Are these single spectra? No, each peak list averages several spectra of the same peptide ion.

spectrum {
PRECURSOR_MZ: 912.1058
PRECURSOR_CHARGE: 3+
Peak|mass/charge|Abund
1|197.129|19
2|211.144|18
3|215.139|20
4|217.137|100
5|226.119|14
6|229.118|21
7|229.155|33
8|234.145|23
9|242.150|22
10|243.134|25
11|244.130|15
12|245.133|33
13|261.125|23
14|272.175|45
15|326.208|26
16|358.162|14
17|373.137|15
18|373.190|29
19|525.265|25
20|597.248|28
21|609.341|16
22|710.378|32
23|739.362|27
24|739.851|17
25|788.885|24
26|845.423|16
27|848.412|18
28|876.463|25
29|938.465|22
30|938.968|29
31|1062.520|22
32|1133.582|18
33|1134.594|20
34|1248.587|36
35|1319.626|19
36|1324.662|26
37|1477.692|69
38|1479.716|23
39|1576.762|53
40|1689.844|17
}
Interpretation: MLQEEN(+0.98)IWIVGTAGEADHTLYQSK
ID confidence: confident
Monoisotopic mass: 2733.2956 Da
From protein: 23S rRNA (guanosine-2'-O-)-methyltransferase RlmB (rlmB, P63177)
Location: 163-186
Peaks accounted for: y2 (234.145), y4 (525.265), y7 (876.463), y9 (1062.520), y11 (1248.587), y12 (1319.626), y14 (1477.692), y15 (1576.762), y15++ (788.885), y16 (1689.844), y16++ (845.423), y17++ (938.465), b2 (245.133), b3 (373.190), a2 (217.137), internal-TL-H2O (197.129), internal-TL (215.139), internal-N(+0.98)I (229.118), internal-LQ (242.150), internal-EN(+0.98)I (358.162), internal-GEAD (373.137), y17++ isotope (938.968)

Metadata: Taxon: Escherichia coli. The peptide ions were fragmented by HCD.